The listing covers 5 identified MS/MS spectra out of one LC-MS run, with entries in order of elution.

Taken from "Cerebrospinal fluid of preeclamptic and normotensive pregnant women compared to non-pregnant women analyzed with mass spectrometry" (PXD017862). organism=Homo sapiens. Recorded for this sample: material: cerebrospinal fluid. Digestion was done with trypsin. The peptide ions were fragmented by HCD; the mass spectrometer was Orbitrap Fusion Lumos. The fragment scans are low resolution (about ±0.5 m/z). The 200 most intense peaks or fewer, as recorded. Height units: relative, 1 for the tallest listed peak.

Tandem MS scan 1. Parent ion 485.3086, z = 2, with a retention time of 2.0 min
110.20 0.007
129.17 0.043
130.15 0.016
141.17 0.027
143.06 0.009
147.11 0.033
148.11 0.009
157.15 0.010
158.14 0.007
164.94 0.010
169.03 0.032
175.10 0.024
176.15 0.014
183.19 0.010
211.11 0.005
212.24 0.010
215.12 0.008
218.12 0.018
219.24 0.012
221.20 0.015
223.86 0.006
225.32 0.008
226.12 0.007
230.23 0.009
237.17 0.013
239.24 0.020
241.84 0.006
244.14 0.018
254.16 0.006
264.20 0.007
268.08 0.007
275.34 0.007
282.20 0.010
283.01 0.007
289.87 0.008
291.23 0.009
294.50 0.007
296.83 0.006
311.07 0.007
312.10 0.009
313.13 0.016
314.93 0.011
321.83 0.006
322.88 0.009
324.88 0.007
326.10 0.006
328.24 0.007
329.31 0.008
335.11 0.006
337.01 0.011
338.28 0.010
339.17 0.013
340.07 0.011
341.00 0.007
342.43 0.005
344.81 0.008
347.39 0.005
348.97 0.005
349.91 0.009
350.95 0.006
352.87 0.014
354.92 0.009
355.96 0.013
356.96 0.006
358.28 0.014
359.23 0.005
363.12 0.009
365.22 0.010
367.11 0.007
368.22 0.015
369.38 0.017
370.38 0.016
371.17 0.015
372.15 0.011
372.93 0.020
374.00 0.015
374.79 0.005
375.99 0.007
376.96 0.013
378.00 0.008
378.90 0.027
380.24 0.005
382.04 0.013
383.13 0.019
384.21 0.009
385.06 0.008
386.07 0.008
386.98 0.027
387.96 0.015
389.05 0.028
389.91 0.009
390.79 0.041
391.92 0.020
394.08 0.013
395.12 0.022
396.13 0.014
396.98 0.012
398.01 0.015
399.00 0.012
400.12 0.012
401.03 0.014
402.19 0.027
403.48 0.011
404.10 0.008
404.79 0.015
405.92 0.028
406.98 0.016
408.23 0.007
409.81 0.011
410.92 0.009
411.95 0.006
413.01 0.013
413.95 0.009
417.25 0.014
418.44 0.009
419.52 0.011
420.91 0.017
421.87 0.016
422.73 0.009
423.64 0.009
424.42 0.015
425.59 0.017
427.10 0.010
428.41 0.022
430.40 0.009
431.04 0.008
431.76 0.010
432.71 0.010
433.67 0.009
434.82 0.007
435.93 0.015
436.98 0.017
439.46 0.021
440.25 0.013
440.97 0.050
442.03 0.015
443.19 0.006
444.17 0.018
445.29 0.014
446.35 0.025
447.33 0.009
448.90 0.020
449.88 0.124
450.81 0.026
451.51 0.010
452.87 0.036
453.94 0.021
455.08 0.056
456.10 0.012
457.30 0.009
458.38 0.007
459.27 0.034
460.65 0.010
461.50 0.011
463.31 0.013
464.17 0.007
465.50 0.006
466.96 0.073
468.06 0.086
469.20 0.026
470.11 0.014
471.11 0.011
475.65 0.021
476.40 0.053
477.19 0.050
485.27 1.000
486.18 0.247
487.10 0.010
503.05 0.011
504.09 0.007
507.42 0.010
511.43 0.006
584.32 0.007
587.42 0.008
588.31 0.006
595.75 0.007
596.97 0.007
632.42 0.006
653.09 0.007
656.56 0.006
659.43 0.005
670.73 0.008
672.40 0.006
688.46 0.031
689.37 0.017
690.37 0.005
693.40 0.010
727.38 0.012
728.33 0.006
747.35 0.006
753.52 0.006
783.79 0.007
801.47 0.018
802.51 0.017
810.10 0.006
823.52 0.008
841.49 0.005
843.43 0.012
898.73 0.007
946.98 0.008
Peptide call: APLTKPSKK [almost certain]
Monoisotopic mass: 968.6019 Da; Intensity explained: 12%; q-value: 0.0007
Fragment matches:
y8^2	449.88
parent-18^2	476.40
y1-18	129.17
y4	459.27
y1	147.11
b2	169.03
y6	688.46
a2	141.17
b4	383.13
y7	801.47
y6+i	689.37
b4-18	365.22
b3	282.20
b8	823.52
y5	587.42
b3-18	264.20
y2	275.34
b5	511.43
a3	254.16

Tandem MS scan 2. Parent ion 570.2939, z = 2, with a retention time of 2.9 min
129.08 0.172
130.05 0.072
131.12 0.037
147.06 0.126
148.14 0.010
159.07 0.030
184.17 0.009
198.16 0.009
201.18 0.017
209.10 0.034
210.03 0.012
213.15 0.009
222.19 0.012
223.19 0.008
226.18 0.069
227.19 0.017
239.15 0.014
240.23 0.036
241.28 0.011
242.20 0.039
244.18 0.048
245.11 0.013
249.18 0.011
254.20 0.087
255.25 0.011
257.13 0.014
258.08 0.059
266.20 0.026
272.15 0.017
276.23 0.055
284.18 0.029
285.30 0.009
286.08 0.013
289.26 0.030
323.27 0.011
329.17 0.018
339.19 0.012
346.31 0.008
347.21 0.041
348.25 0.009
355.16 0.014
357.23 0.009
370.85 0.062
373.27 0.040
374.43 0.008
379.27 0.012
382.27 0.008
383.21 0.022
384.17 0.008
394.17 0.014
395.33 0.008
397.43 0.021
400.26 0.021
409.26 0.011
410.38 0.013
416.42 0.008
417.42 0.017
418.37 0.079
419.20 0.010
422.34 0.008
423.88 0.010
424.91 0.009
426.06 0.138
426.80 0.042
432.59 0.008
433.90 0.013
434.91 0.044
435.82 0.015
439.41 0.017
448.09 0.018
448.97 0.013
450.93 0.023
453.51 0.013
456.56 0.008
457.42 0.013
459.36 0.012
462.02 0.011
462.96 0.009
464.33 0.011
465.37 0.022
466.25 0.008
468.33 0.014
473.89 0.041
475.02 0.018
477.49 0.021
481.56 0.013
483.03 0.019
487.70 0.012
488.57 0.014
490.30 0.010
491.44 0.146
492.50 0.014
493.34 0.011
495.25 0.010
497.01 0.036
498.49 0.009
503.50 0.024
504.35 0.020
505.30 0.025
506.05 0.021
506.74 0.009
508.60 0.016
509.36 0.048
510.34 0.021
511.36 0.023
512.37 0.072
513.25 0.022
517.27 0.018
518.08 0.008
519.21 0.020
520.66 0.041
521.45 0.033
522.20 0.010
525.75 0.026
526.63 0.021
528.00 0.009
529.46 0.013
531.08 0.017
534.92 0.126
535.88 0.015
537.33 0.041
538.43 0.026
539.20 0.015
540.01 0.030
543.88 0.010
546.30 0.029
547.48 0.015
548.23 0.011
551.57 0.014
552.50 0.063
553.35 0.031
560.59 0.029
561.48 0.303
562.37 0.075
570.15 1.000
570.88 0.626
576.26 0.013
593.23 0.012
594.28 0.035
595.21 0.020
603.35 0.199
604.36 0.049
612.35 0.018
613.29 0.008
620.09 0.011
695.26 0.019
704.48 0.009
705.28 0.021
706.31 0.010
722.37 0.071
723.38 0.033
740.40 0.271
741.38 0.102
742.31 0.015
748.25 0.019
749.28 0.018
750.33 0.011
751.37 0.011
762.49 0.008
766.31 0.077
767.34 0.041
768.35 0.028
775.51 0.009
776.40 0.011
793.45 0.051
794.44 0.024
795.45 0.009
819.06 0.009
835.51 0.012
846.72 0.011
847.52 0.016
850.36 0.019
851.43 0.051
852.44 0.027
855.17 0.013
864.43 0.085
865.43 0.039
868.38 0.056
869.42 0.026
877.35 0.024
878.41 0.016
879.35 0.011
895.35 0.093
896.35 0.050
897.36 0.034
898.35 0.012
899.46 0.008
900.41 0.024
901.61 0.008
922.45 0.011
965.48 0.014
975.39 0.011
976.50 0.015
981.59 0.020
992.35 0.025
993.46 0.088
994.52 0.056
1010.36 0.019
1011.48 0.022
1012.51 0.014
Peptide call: ASLQHGQAAEK [almost certain]
Monoisotopic mass: 1138.5731 Da; Intensity explained: 35%; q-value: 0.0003
Fragment matches:
parent-18^2	561.48
y7	740.40
y6	603.35
y1-18	129.08
y9^2	491.44
y1	147.06
y10^2	534.92
y7+i	741.38
b10	993.46
b3-18	254.20
b9	864.43
y4	418.37
b7	722.37
y7^2	370.85
b10+i	994.52
y8	868.38
y2	276.23
b8	793.45
y8-17	851.43
y6+i	604.36
a3	244.18
y8^2	434.91
b5	537.33
y3	347.21
b9+i	865.43
b6	594.28
b2	159.07
y5	546.30
y8-17+i	852.44
y8+i	869.42
b8+i	794.44
b4-17	383.21
b3	272.15
b10-17	976.50
b6-18	576.26
b8-17	776.40
y4+i	419.20
b4-18	382.27

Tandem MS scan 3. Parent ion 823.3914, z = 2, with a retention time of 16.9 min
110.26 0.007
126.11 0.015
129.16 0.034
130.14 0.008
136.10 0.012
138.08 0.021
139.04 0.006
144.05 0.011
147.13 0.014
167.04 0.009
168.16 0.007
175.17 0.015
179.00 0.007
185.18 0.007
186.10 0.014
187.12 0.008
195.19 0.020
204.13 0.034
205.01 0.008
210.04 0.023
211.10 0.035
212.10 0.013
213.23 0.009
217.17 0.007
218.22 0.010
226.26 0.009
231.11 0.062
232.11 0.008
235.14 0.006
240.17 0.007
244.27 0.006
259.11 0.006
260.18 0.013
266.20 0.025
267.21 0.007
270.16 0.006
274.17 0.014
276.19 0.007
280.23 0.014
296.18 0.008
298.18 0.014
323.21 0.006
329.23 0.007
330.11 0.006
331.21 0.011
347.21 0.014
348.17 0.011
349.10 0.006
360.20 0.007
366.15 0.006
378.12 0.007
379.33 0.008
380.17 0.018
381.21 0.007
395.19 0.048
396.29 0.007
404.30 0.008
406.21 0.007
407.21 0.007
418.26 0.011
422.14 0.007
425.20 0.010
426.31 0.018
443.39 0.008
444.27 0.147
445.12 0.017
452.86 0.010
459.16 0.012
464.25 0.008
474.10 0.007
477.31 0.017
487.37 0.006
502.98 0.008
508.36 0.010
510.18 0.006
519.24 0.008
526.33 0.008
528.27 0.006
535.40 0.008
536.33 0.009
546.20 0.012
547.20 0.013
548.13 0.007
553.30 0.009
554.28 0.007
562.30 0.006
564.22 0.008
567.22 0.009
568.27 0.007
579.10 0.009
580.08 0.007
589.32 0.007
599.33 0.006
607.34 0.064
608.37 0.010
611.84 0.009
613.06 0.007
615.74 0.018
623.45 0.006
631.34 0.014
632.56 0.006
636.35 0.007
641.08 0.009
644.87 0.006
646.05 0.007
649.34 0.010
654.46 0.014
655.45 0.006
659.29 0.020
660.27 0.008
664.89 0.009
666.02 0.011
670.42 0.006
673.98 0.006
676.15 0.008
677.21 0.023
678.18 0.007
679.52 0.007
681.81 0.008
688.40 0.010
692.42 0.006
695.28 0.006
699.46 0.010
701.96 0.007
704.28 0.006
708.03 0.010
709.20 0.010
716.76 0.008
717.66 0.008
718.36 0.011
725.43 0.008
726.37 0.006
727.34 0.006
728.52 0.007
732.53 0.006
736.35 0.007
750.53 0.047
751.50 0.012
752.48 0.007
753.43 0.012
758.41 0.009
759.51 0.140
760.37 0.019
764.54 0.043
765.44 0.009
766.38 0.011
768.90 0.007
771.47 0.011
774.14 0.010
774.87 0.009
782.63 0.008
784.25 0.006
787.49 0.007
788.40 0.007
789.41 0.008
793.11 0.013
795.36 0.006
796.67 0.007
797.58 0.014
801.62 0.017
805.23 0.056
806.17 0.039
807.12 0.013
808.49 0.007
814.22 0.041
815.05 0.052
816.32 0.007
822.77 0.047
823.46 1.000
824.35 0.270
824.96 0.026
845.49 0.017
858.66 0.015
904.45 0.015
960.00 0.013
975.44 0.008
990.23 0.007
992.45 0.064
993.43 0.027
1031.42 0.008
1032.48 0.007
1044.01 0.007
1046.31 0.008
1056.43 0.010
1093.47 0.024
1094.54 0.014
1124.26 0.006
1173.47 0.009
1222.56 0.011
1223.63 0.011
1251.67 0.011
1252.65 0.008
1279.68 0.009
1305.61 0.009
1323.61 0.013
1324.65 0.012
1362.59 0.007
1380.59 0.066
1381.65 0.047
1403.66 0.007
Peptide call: KHGTETPAAWGDGYR [almost certain]
Monoisotopic mass: 1644.7645 Da; Intensity explained: 17%; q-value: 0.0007
Fragment matches:
y14^2	759.51
y13	1380.59
y9	992.45
y3	395.19
y13+i	1381.65
parent-18^2	814.22
y9+i	993.43
b2	266.20
y10	1093.47
y1	175.17
y10+i	1094.54
y12	1323.61
y10^2	547.20
imm(Y)	136.10
y12+i	1324.65
y6	753.43
y11	1222.56
y11+i	1223.63
b5-17	536.33
y12-18	1305.61
b5	553.30
y5	567.22
y9-17	975.44
b4-17	407.21
b6-18	636.35
y3-17	378.12
y3+i	396.29
b4-18	406.21
y13-18	1362.59
y4	510.18
b3	323.21

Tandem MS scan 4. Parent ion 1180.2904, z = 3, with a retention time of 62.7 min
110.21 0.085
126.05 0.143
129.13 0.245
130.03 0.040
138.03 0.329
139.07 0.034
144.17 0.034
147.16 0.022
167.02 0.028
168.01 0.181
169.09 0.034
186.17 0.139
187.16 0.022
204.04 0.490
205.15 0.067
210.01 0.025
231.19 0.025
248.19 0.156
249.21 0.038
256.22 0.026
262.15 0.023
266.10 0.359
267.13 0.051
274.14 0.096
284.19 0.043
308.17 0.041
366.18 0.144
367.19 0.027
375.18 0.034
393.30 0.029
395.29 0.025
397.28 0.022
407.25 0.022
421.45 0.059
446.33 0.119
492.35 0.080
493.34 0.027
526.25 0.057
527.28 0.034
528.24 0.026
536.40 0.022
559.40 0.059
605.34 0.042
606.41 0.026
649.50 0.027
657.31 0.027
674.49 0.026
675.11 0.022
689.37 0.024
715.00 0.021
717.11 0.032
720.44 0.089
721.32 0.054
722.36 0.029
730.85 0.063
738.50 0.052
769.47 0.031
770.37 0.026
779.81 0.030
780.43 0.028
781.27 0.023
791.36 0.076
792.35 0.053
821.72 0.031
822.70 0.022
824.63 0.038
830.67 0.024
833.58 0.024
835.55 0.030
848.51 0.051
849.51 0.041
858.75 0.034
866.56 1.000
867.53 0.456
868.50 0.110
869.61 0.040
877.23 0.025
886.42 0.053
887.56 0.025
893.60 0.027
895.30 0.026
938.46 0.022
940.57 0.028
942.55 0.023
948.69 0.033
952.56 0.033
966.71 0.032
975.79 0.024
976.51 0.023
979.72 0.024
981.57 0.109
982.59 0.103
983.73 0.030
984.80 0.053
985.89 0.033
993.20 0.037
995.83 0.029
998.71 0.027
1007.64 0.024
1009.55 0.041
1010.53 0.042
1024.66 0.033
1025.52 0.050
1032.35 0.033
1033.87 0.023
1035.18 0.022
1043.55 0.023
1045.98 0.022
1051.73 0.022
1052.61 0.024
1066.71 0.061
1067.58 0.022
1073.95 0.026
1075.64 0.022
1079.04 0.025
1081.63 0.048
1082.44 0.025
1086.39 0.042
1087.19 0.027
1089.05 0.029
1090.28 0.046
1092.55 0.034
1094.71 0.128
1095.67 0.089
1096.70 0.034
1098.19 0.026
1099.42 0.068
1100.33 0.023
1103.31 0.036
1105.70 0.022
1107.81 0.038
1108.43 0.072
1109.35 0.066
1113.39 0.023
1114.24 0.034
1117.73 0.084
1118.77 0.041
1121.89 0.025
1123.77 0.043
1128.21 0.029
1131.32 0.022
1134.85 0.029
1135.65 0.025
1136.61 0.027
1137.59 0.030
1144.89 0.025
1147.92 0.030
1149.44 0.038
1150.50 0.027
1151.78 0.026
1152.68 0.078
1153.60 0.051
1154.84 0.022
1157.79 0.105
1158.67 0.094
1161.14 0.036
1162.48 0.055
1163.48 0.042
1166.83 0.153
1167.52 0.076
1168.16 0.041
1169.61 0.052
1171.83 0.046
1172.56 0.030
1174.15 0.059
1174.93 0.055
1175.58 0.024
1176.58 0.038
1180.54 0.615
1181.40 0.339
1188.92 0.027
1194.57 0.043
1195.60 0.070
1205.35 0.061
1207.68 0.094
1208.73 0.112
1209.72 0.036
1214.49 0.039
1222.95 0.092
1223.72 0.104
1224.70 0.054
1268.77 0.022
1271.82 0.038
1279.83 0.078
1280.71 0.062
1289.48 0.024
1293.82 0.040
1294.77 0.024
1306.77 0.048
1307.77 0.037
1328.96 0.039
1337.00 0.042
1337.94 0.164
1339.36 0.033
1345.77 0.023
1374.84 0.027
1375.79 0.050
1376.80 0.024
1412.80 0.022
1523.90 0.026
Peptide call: HKPWLEPTYHGIVTENDNTVLLDPPLIALDK [almost certain]
Monoisotopic mass: 3537.8508 Da; Intensity explained: 29%; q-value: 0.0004
Fragment matches:
y8	866.56
y8+i	867.53
b2	266.10
y1-18	129.13
b2-18	248.19
b20^2	1166.83
y10	1094.71
y4	446.33
y9	981.57
b20-18^2	1157.79
y11	1207.68
b21^2	1222.95
y10+i	1095.67
imm(H)	110.21
b9	1152.68
b6	791.36
y5	559.40
b9+i	1153.60
y12	1306.77
y12+i	1307.77
y3	375.18
y7	769.47
y2	262.15
y1	147.16

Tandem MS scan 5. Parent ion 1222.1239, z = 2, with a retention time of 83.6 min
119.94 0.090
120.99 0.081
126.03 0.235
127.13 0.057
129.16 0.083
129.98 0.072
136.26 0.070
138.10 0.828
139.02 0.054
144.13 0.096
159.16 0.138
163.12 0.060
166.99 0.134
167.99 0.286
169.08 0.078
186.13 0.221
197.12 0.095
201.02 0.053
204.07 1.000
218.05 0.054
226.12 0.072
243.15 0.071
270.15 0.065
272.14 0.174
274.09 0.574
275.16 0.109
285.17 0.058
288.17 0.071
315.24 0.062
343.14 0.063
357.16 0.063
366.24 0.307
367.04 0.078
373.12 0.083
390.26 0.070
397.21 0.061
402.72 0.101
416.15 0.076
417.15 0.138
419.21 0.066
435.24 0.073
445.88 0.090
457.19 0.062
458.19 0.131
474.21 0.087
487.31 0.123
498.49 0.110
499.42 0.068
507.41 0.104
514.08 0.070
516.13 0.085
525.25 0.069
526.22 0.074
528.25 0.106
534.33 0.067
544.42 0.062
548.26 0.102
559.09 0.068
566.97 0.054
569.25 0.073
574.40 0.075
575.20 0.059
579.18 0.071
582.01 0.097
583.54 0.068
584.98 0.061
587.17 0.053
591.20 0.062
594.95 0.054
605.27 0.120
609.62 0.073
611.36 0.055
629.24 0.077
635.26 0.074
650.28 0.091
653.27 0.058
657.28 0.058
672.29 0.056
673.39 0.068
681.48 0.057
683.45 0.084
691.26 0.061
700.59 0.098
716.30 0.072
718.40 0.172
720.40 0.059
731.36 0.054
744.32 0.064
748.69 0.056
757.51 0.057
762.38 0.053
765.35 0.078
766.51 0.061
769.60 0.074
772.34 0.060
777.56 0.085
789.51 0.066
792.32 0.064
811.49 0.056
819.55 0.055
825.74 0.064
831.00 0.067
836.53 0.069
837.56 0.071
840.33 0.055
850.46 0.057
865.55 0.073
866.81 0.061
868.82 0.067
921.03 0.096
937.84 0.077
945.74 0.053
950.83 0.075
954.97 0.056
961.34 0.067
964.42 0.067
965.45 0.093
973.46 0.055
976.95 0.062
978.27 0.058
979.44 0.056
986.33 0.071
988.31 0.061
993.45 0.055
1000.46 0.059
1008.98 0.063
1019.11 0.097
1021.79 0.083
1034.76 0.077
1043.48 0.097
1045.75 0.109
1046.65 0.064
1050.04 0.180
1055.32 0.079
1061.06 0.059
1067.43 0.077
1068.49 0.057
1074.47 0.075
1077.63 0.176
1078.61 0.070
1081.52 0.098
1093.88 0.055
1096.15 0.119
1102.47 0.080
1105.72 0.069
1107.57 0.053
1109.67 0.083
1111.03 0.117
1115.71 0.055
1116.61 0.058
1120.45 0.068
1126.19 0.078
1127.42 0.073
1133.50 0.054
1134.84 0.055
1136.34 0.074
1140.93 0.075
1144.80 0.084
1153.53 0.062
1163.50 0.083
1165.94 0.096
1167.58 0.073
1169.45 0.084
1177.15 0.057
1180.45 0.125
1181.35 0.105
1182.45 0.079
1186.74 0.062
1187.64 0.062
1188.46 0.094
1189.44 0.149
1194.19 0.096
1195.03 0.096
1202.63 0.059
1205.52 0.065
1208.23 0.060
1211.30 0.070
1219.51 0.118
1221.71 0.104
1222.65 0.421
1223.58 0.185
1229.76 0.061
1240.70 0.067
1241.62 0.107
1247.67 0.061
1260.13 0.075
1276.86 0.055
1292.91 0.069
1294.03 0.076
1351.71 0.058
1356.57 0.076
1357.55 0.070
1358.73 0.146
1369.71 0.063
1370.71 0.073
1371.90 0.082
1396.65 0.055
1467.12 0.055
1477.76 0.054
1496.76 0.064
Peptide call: ADTFLGIENLEYLQADYNLIK [highly likely]
Monoisotopic mass: 2442.2319 Da; Intensity explained: 11%; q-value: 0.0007
Fragment matches:
y9	1077.63
b7	718.40
a2	159.16
b4-18	417.15
y4	487.31
b6	605.27
b5	548.26
y5	650.28
imm(F)	119.94
y1-18	129.16
y3	373.12
y6	765.35
b10	1074.47
b4	435.24
b3	288.17
y7	836.53
y8	964.42
y10	1240.70
b3-18	270.15
y11	1369.71
y11-18	1351.71